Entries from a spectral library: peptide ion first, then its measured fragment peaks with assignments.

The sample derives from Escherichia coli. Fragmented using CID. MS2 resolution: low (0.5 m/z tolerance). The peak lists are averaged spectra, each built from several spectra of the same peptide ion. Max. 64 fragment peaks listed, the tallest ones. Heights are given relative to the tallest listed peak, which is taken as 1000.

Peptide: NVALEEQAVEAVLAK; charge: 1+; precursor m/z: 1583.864
(539.0 127)
(625.9 124)
(630.4 208) = y6
(727.3 201)
(729.3 155) = y7
(741.0 153)
(784.4 139) = b7
(793.6 129)
(800.5 165) = y8
(820.6 188)
(824.2 180)
(837.4 153) = b8-H2O
(838.3 405) = b8-NH3
(839.2 171) = b8-NH3 isotope
(855.4 232) = b8
(856.3 200)
(870.3 124)
(919.2 168)
(922.6 130)
(928.5 162) = y9
(936.4 195) = b9-H2O
(937.3 442) = b9-NH3
(938.4 205) = b9-NH3 isotope
(941.2 162)
(954.3 425) = b9
(955.5 222)
(1008.4 139)
(1022.3 147)
(1025.4 234)
(1026.2 263)
(1038.6 204)
(1040.4 212)
(1048.4 163)
(1055.4 134) = a10
(1057.4 187) = y10
(1065.6 177)
(1066.3 312)
(1083.2 366) = b10
(1107.3 122)
(1109.6 131)
(1136.7 227)
(1137.5 326)
(1139.5 129)
(1140.2 127)
(1154.4 1000) = b11
(1154.9 323)
(1164.6 130)
(1182.5 169)
(1218.5 126)
(1236.5 328) = b12-NH3
(1237.5 235) = b12-NH3 isotope
(1250.7 190)
(1253.5 937) = b12
(1254.6 425) = b12 isotope
(1267.6 207)
(1349.5 199)
(1365.7 324)
(1367.6 258)
(1370.7 226) = y13
(1420.6 195)
(1437.6 371) = b14
(1565.7 238) = p-H2O
(1566.7 895) = p-NH3
(1567.4 460)
How sure: almost certain

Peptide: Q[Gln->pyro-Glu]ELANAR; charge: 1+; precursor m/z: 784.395
(246.3 33)
(283.2 19)
(299.2 52)
(300.2 19)
(308.1 30)
(325.3 32)
(326.2 83) = a3
(336.2 38)
(343.2 145) = y3-NH3
(354.1 200) = b3
(355.2 29) = b3 isotope
(360.3 31)
(370.2 25)
(379.2 36)
(380.2 28)
(384.0 32)
(396.6 27)
(397.2 96) = a4
(398.2 18)
(407.1 21)
(414.3 63)
(425.1 157) = b4
(426.1 28) = b4 isotope
(431.3 68)
(467.3 25)
(493.5 25)
(494.2 43)
(510.3 60)
(511.3 26)
(521.1 32)
(522.2 35)
(526.5 22)
(527.4 89)
(539.1 78)
(540.2 30)
(544.4 1000) = y5
(545.4 202) = y5 isotope
(592.3 43)
(593.3 22)
(610.3 517) = b6
(611.3 124) = b6 isotope
(638.3 23)
(655.3 36)
(667.4 40)
(707.4 29)
(724.5 25)
(730.6 56)
(731.3 24)
(732.4 20)
(737.4 19)
(740.5 25)
(741.7 23)
(742.4 55)
(743.4 23)
(748.4 26)
(749.3 51)
(750.6 75)
(751.7 65)
(765.3 74)
(766.4 322) = p-H2O
(767.4 346) = p-NH3
(768.4 83)
(774.1 52)
(775.2 24)
How sure: almost certain